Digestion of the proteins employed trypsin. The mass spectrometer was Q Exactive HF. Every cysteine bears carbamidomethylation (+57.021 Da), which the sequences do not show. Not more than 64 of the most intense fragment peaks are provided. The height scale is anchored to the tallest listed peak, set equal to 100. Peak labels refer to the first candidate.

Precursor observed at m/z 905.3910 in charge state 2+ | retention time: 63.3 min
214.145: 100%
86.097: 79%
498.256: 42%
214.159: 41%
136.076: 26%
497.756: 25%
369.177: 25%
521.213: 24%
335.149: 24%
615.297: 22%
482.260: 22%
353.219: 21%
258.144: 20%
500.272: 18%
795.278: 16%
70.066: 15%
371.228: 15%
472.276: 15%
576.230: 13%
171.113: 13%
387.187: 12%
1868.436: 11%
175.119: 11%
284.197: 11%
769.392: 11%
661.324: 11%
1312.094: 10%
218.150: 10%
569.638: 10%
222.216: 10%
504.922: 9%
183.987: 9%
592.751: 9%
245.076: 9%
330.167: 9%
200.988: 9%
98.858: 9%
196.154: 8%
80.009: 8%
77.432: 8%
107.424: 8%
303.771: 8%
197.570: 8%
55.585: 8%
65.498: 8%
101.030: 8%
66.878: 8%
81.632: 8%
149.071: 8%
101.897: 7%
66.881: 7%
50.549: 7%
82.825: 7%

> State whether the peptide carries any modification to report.
None to report.

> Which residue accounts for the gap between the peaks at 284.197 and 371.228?
The gap equals 87.031 and corresponds to serine (S), which has a residue mass of 87.032.

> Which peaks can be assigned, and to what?
  175.119 y1 +R
  335.149 y2 +C
  521.213 y4 +GE
  795.278 y6 +NC
  171.113 b2 +LG
  284.197 b3 +L
  371.228 b4 +S
  500.272 b5 +E
  615.297 b6 +D
  353.219 b4-H2O
  482.260 b5-H2O
  472.276 a5
  258.144 int(GLS)
  330.167 int(LSE)
  387.187 int(GLSE)
  86.097 imm(L/I)

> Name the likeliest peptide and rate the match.
LGLSEDGTIENCGECR
Posterior probability: 99%